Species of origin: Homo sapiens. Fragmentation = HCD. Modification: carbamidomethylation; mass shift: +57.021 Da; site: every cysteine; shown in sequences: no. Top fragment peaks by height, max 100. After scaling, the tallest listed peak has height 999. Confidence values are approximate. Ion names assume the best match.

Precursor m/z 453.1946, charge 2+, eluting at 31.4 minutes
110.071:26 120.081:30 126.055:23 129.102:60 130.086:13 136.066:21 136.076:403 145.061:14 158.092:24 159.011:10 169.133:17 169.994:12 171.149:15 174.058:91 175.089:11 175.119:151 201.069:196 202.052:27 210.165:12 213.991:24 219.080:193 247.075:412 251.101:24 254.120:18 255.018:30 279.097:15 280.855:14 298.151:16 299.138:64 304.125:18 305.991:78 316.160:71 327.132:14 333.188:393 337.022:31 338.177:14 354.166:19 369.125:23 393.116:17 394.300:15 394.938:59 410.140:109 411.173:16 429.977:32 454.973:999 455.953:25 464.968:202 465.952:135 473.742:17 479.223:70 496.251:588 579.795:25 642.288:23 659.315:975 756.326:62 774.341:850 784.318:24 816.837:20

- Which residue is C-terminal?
  R = arginine.

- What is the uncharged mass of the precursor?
  904.375 Da; that is (m/z − 1.00728) times 2.

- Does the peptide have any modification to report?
  Negative.

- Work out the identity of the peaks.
  y1 +R (175.119); y3 +GT (333.188); y4 +Y (496.251); y5 +Y (659.315); y6 +D (774.341); b2 +MD (247.075); b3 +Y (410.140); y1-NH3 (158.092); y3-NH3 (316.160); y4-NH3 (479.223); y5-NH3 (642.288); y6-H2O (756.326); a2 (219.080); int(DY-CO) (251.101); int(DY) (279.097); int(YY-CO) (299.138); int(YY) (327.132); immonium Y (136.076)

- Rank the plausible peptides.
  1. MDYYGTR, confident

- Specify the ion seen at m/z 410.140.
  m/z 410.140 is labelled b3, which refers to the first 3 residues (MDY), charge 1+.

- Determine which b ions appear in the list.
  b2 and b3.

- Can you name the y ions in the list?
  y1, y3, y4, y5 and y6.

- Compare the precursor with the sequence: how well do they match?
  Calculation gives m/z 453.1947, hence an error of -0.3 ppm.